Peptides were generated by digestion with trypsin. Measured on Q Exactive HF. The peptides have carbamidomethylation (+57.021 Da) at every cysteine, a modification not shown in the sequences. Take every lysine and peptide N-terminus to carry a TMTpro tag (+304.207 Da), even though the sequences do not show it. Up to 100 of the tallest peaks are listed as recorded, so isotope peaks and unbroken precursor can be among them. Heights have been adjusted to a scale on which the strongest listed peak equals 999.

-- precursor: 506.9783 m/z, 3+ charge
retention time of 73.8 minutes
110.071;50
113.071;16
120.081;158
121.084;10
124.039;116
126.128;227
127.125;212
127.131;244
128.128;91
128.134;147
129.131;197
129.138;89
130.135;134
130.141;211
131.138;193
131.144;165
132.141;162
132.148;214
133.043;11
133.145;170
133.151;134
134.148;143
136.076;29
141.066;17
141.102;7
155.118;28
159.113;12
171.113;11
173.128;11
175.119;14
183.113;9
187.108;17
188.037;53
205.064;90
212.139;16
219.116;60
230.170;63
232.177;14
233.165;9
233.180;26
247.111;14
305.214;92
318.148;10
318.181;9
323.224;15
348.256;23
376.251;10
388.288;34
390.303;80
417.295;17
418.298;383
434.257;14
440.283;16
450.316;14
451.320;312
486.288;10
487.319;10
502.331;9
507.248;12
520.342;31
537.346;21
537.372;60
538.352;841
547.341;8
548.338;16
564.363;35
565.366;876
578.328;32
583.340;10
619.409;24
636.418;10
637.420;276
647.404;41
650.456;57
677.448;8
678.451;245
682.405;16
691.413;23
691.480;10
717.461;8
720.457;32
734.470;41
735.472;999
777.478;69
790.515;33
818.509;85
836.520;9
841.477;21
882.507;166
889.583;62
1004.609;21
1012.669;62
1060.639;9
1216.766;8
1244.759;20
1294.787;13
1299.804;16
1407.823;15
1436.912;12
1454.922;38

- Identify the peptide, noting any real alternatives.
  LFIGM(ox)VSK - almost certain, 99%

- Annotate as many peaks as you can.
  y1 451.32; y2 538.35; y3 637.42; y5 841.48; b1 418.30; b2 565.37; b3 678.45; b4 735.47; b5 882.51; y2-H2O 520.34; y3-H2O 619.41; y4-CH4SO 720.46; y5-CH4SO 777.48; b4-H2O 717.46; b5-CH4SO 818.51; b7-CH4SO 1004.61; a1 390.30; a2 537.37; a3 650.46; int. VS-CO 159.11; int. IG 171.11; int. VS 187.11; int. GM(ox) 205.06; int. M(ox)V-CO 219.12; int. M(ox)V 247.11; int. IGM(ox) 318.15; int. FIG 318.18; Imm-F 120.08; cleaved tag 305.21; tag reporter 126.13; tag reporter 127.13; tag reporter 127.13; tag reporter 128.13; tag reporter 128.13; tag reporter 129.13; tag reporter 129.14; tag reporter 130.14; tag reporter 130.14; tag reporter 131.14; tag reporter 131.14; tag reporter 132.14; tag reporter 132.15; tag reporter 133.15; tag reporter 133.15; tag reporter 134.15; Imm-F isotope 121.08